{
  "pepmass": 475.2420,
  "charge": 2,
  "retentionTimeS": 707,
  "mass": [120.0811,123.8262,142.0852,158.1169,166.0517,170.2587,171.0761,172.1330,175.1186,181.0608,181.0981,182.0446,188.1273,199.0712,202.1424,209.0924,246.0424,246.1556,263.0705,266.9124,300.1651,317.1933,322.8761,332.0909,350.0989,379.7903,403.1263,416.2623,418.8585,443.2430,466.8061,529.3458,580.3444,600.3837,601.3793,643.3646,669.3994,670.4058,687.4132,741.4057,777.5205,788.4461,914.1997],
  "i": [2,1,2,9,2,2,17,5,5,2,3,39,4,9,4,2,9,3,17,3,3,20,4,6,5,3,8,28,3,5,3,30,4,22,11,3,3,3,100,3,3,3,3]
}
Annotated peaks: 175.1186 is y1 +R; 246.1556 is y2 +A; 317.1933 is y3 +A; 416.2623 is y4 +V; 529.3458 is y5 +L; 600.3837 is y6 +A; 687.4132 is y7 +S; 263.0705 is b2 +DM(ox); 350.0989 is b3 +S; 300.1651 is y3-NH3; 669.3994 is y7-H2O; 199.0712 is b2-CH4SO; 332.0909 is b3-H2O; 403.1263 is b4-H2O; 443.2430 is parent-CH4SO++
Peptide call: DM(ox)SALVAAR (99%)
Mods: oxidation on M2
Chemical formula: C38H68N12O14S
Precursor error: -0.4 ppm
Matched intensity: 64%
Cleavages seen: 7 of 8
Organism: Homo sapiens

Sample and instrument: Sample from Homo sapiens. Sample conditions: run type: fraction series; strain: HEK293; material: cells; fraction: 08. Protease: trypsin. MS/MS fragmentation: HCD.